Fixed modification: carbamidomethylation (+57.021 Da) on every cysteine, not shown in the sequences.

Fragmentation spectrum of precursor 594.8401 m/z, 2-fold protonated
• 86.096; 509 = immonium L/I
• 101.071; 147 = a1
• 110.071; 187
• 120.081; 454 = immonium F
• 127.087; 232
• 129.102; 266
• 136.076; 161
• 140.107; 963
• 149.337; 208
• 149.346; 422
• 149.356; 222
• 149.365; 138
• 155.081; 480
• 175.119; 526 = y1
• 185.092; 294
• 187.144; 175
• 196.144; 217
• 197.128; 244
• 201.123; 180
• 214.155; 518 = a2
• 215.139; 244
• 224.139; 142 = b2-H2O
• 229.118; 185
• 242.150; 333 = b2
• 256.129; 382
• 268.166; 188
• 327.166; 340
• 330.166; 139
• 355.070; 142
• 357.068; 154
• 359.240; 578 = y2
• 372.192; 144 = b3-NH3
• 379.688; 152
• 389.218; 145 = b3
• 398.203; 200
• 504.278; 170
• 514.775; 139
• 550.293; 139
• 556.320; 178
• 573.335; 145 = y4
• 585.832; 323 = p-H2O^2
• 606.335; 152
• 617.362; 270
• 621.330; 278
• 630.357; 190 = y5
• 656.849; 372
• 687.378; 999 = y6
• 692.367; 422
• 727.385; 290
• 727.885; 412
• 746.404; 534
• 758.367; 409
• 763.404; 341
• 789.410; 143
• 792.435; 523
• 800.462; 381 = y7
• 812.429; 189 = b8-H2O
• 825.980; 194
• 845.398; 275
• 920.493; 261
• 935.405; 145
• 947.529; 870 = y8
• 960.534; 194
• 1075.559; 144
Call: QIFLGGVDK[Propionyl]R
ID confidence: fairly confident, 90%
Next best: none
Chemical formula: C54H89N15O15; Backbone bonds with an ion: 7 of 9; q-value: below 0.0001; Protein match: ADP/ATP translocase 2 (SLC25A5, P05141); Location: 97-106; Organism: Homo sapiens; Order not shown by the fragments: Q1-I2, V7-D8

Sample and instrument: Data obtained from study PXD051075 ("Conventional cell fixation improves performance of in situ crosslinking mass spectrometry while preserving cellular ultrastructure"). Species in the dataset: Escherichia coli and Homo sapiens. Sample conditions: strain: A549; material: cells; treatment: 4% formaldehyde fixation; dose: 1 mM labeling reagent; time: 30 min labeling; medium: Ham's F-12K with 10% FBS. The proteins underwent trypsin digestion. Instrument used: Orbitrap Eclipse. Fragmentation used: HCD.